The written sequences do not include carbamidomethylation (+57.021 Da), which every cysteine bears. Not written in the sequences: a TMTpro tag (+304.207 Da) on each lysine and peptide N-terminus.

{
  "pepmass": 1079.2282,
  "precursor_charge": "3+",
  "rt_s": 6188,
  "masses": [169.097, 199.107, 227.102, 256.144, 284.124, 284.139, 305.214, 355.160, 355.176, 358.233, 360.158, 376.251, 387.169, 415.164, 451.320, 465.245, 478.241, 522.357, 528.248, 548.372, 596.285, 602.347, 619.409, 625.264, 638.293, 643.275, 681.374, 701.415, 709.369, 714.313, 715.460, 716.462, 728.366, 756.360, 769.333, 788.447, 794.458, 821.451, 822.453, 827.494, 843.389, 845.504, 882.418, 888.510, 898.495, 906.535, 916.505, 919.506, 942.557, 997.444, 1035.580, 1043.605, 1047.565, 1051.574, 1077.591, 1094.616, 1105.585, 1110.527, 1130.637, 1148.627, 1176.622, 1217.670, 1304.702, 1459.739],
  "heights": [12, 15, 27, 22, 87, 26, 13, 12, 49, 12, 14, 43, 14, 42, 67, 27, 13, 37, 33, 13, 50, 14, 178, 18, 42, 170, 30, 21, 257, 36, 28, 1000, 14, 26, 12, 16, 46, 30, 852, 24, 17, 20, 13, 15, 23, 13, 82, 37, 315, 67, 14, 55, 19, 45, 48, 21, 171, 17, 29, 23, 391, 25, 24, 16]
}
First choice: CMLLPWAPADMLDLSSSTPEPPAK (0.99)
Mods: only the fixed ones
Elemental formula: C132[13C]14H233N29[15N]4O42S3
Theoretical neutral mass: 3234.6624 Da
Explained intensity: 87%
Bonds covered: 18 of 23
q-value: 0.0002
From protein: Tubulin tyrosine ligase like 12 (Ttll12, D4A1Q9)
Location: 298-321
Precursor neutral mass: 3234.663 Da
Order taken from the database: P8-D10, M11-L14
Peak labels: 451.320 -> y1, 522.357 -> y2, 619.409 -> y3, 716.462 -> y4, 845.504 -> y5, 942.557 -> y6, 1043.605 -> y7, 1130.637 -> y8, 1217.670 -> y9, 1304.702 -> y10, 465.245 -> b1, 596.285 -> b2, 709.369 -> b3, 822.453 -> b4, 919.506 -> b5, 1105.585 -> b6, 1176.622 -> b7, 1459.739 -> b10, 827.494 -> y5-H2O, 681.374 -> a3, 794.458 -> a4, 1077.591 -> a6, 1148.627 -> a7, 169.097 -> internal AP, 199.107 -> internal TP, 227.102 -> internal PE, 256.144 -> internal PW-CO, 284.124 -> internal PAD, 284.139 -> internal PW, 355.160 -> internal APAD, 355.176 -> internal PWA, 360.158 -> internal DML, 415.164 -> internal PADM, 528.248 -> internal PADML, 638.293 -> internal PWAPAD, 643.275 -> internal PADMLD, 305.214 -> tag ion

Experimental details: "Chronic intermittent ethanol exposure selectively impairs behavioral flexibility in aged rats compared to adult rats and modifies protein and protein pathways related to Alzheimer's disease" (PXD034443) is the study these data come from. The sample is from Rattus norvegicus. Experimental condition: material: hippocampus; time: aged (70 weeks old at start); tmt mix: ethanol gavage and water gavage rats; fraction: 12. Proteolytic enzyme: trypsin. MS instrument: Q Exactive HF.